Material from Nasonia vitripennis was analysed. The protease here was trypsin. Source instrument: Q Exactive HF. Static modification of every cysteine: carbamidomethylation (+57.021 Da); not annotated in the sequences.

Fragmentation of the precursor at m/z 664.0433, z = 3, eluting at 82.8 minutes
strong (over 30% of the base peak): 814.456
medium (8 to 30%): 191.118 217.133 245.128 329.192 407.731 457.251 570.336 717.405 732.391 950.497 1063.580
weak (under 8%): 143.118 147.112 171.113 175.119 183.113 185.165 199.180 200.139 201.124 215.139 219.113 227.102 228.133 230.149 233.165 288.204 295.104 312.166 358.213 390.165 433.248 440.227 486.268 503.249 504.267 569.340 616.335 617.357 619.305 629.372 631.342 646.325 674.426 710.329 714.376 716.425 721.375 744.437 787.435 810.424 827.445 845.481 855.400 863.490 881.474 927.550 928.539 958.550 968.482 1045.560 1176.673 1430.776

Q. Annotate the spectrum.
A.
175.119,y1
191.118,a2
215.139,int LT
217.133,int PF-CO
219.113,b2
227.102,int PE
230.149,int TK
245.128,int PF
312.166,y3-NH3
329.192,y3
358.213,int LPF
390.165,int PEY
407.731,y7^2
433.248,b4
440.227,y4-NH3
457.251,y4
486.268,int PFLQ
503.249,int PEYL
570.336,y5
616.335,int PEYLL
717.405,y6
787.435,b7
814.456,y7
927.550,y8
950.497,b8
1063.580,b9
1176.673,b10

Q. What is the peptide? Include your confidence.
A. AFLTKPEYLLPFLQPGR
Confidence: 99%

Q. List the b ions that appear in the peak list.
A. b2, b4, b7, b8, b9 and b10.